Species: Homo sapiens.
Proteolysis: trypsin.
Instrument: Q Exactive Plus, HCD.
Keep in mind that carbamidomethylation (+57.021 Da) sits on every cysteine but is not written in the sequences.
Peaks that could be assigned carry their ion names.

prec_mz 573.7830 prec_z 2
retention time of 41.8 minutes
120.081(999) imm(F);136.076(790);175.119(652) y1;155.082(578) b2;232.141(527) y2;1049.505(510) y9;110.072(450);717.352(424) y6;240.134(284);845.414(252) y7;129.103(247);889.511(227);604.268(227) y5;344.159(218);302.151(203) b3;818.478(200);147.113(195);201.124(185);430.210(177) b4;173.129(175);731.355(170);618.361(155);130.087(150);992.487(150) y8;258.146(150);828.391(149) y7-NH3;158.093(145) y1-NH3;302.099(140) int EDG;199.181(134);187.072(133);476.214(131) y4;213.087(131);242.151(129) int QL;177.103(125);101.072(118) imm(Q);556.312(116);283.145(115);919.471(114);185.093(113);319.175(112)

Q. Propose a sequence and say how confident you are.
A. PGFQLQEDGR
Confidence: confident, 99%
Alternatives: none

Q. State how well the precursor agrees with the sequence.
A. That is an error of +4.3 ppm, since the calculated m/z is 573.7805.

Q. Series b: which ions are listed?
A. b2, b3 and b4.

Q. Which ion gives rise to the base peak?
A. m/z 120.081, ion imm(F), the immonium ion of phenylalanine.

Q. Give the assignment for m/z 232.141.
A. m/z 232.141 is identified as y2, representing the last 2 residues (GR), charge 1+.